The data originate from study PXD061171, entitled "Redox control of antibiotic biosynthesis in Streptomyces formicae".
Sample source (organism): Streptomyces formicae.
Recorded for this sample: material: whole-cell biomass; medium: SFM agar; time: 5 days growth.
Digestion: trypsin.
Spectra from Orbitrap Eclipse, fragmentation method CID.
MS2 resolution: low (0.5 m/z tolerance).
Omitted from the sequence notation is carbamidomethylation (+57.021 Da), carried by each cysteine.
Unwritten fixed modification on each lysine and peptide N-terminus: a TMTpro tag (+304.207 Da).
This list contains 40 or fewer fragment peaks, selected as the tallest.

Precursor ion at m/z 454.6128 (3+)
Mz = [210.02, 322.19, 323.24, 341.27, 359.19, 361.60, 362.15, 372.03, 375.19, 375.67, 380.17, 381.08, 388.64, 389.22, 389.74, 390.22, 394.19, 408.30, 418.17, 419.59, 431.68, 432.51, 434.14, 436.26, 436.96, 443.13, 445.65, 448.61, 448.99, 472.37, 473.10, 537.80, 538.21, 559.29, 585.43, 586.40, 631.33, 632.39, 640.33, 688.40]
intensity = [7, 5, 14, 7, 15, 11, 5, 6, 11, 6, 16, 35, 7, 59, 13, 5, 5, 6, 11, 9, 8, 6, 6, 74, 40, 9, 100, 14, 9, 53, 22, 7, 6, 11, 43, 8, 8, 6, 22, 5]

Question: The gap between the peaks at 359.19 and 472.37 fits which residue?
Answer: That is a gap of 113.18, so it matches leucine or isoleucine (L/I) (residue mass 113.08).

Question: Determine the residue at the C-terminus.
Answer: That is arginine (R).

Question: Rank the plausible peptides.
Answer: YATHLIALR
Confidence in the match: near certain

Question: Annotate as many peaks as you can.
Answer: 341.27 y3-18; 359.19 y3; 361.60 y6(2+); 380.17 b4-18(2+); 389.22 b4(2+); 436.96 b5-18(2+); 445.65 b5(2+); 448.61 precursor-18(3+); 472.37 y4; 537.80 b7(2+); 585.43 y5; 586.40 y5 13C; 640.33 b3

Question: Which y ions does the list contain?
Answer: y3, y4, y5 and y6.

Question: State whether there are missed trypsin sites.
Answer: None.

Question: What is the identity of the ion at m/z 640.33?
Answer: m/z: 640.33 | Ion: b3 | Description: the first 3 residues (YAT), charge 1+